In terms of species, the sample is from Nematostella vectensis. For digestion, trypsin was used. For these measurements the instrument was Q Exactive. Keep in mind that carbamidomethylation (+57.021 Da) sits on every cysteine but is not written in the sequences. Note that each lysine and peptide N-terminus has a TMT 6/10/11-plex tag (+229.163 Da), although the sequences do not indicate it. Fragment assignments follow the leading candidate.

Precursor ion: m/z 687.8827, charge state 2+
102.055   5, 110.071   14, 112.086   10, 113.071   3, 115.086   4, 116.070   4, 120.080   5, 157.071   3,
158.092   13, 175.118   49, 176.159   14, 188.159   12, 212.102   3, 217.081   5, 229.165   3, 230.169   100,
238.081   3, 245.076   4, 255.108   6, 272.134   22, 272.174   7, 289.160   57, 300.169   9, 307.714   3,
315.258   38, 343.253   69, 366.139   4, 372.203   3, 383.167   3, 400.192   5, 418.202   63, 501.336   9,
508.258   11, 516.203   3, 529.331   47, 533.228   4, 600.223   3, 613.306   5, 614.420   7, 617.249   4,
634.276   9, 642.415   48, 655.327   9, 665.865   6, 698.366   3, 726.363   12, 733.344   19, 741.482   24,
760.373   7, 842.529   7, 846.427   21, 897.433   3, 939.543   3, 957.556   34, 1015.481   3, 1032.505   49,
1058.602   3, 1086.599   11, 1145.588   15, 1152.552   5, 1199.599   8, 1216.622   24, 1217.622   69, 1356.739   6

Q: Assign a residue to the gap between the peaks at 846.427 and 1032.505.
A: Peak-to-peak difference 186.078; matches tryptophan (W), residue mass 186.079.

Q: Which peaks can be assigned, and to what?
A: 175.12 y1, 289.16 y2, 418.20 y3, 533.23 y4, 634.28 y5, 733.34 y6, 846.43 y7, 1032.51 y8, 343.25 b1, 529.33 b2, 642.42 b3, 741.48 b4, 842.53 b5, 957.56 b6, 1086.60 b7, 158.09 y1-NH3, 272.13 y2-NH3, 400.19 y3-H2O, 516.20 y4-NH3, 617.25 y5-NH3, 1015.48 y8-NH3, 939.54 b6-H2O, 315.26 a1, 501.34 a2, 614.42 a3, 1058.60 a7, 217.08 internal-TD, 245.08 internal-DE, 272.17 internal-WI-CO, 300.17 internal-WI, 102.06 immonium E, 112.09 immonium R-NH3, 230.17 intact tag

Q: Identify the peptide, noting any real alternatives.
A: LWIVTDENR
Reliability: confident
Alternative assignments: none close

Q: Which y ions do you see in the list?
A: y1, y2, y3, y4, y5, y6, y7 and y8.

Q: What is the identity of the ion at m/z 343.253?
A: m/z 343.253 is b1: the first residue (L), charge 1+.

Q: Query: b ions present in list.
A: b1, b2, b3, b4, b5, b6 and b7.